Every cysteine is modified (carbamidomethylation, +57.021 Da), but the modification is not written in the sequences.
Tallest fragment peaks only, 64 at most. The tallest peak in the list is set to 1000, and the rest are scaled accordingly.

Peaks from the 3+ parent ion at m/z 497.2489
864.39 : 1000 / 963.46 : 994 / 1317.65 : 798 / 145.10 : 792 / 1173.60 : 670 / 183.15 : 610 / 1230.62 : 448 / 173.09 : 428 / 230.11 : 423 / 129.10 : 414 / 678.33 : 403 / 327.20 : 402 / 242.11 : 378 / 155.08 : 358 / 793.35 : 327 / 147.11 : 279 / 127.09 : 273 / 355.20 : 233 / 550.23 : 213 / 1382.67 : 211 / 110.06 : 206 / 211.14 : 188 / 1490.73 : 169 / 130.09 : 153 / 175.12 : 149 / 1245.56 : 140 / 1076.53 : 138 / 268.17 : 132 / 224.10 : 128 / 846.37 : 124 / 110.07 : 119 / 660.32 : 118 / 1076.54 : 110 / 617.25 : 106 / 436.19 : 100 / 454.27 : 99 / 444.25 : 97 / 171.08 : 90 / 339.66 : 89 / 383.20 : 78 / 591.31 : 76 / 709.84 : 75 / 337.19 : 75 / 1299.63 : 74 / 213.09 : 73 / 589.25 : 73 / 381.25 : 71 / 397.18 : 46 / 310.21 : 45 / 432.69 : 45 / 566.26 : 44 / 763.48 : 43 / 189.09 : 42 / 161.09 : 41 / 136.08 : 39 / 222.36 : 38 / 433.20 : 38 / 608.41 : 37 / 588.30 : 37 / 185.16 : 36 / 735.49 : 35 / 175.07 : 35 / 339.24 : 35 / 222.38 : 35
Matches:
  ATSGPIVADKNCEK [very strong, 99%]
Modifications: only the fixed ones | Formula: C61H104N18O23S | Theoretical neutral mass: 1488.7242 Da | Matched intensity: 71% | Protein: proteasome endopeptidase complex (BJF96_g2129, A0A2J8F3T2) | Residues: 49-62 | Taxon: Verticillium dahliae | Neutral mass: 1488.725 Da | Order taken from the database: A1-T2, C12-E13
What each peak is: 129.10 y1-18 | 130.09 y1-17 | 145.10 a2 | 147.11 y1 | 155.08 b2-18 | 161.09 int. TS-28 | 171.08 int. TS-18 | 173.09 b2 | 183.15 int. PI-28 | 189.09 int. TS | 211.14 int. PI | 242.11 b3-18 | 268.17 int. GPI | 310.21 int. PIV | 339.66 y5^2 | 355.20 int. SGPI | 397.18 y6^2 | 432.69 y7^2 | 436.19 y3 | 550.23 y4 | 678.33 y5 | 793.35 y6 | 864.39 y7 | 963.46 y8 | 1076.54 y9 | 1173.60 y10 | 1230.62 y11 | 1299.63 y12-18 | 1317.65 y12

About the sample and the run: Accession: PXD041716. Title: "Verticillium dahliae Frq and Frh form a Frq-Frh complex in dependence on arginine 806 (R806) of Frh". Sample species: Verticillium dahliae JR2. Recorded for this sample: strain: JR2; material: mycelium; medium: simulated xylem medium; time: 2 days; extract: GFP pull-down eluate. Enzyme: trypsin. Analysis was carried out on Q Exactive HF. Note that fragments of known charge are reported as if singly charged.